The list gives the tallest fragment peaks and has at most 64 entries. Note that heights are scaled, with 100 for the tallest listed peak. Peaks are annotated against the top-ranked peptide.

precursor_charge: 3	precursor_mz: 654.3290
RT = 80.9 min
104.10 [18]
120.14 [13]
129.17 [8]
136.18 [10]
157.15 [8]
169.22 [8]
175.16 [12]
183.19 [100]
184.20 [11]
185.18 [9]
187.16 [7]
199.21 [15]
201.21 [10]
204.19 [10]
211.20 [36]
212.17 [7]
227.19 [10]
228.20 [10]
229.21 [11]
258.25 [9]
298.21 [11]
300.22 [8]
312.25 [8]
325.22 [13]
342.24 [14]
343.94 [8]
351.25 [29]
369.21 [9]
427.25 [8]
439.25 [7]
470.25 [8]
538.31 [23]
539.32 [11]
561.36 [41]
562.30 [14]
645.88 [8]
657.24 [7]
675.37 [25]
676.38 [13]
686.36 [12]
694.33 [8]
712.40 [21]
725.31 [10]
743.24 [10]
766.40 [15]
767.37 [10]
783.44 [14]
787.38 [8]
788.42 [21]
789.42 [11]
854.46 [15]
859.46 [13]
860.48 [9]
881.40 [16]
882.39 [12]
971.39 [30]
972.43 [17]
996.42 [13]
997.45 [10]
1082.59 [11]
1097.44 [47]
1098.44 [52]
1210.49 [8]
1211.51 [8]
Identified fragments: imm. M (104.10) | imm. F (120.14) | b2 (169.22) | y2-NH3 (187.16) | y2 (204.19) | b3 (298.21) | y3 (351.25) | b4 (369.21) | b5 (470.25) | y5 (561.36) | y5 isotope (562.30) | y6-H2O (657.24) | y6 (675.37) | y6 isotope (676.38) | b8-H2O (725.31) | b8 (743.24) | y7 (788.42) | y7 isotope (789.42) | y8 (859.46) | b10 (971.39) | b10 isotope (972.43)
Putative peptide: APQ[+0.9840]ATGESLDMAINPIFGK (prob. 0.98)
Modified residues: deamidation on Q3
Formula: C86H137N21O29S
Precursor error: +2.0 ppm
Share of listed intensity explained: 33%
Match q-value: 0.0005
From protein: Uncharacterized protein (SPN3US_0022, G5DEB5)
Protein positions: 538-556
Taxon: Salmonella phage
Order not fixed by the main ion series: A1-P2, G6-S8, L9-D10, P15-I16, G18-K19

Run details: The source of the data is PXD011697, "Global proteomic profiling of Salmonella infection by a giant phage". This one is from Salmonella phage SPN3US. Sample conditions: material: cells; medium: M9CA medium with glucose. Proteolysis was carried out with trypsin. Data were collected on Orbitrap Fusion Lumos. Fragment m/z values are accurate only to about 0.5.